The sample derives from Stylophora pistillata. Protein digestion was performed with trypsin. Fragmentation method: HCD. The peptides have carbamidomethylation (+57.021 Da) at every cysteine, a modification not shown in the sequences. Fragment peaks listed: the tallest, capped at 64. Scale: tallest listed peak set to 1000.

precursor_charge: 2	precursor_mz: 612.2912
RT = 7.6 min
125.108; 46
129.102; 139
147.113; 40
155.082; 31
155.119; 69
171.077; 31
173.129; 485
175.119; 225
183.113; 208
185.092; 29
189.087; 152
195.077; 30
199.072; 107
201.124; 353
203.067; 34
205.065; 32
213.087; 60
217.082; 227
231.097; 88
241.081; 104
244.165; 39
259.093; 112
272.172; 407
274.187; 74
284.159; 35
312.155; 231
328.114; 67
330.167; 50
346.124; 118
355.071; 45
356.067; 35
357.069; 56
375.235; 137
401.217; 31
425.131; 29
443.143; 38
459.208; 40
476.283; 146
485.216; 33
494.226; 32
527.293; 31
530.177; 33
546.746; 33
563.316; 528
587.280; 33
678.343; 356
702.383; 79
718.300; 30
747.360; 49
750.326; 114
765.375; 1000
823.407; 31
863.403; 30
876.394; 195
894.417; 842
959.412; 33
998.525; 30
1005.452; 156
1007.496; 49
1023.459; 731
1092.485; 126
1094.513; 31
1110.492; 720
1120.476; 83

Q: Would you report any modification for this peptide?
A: None.

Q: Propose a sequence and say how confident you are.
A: LSEESDSTTVR (prob. 99%)

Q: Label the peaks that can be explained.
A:
* 175.119 = y1
* 274.187 = y2
* 375.235 = y3
* 476.283 = y4
* 563.316 = y5
* 678.343 = y6
* 765.375 = y7
* 894.417 = y8
* 1023.459 = y9
* 1110.492 = y10
* 201.124 = b2
* 330.167 = b3
* 459.208 = b4
* 747.360 = y7-H2O
* 1005.452 = y9-H2O
* 1092.485 = y10-H2O
* 546.746 = y10-H2O^2
* 183.113 = b2-H2O
* 312.155 = b3-H2O
* 173.129 = a2
* 171.077 = internal ST-H2O
* 189.087 = internal ST
* 199.072 = internal SE-H2O
* 203.067 = internal SD
* 217.082 = internal SE
* 231.097 = internal EE-CO
* 241.081 = internal EE-H2O
* 259.093 = internal EE
* 328.114 = internal SEE-H2O
* 346.124 = internal SEE

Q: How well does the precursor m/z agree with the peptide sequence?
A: From the calculated m/z, 612.2911, an error of +0.1 ppm follows.

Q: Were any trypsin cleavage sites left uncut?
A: No missed sites.

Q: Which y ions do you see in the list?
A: y1, y2, y3, y4, y5, y6, y7, y8, y9 and y10.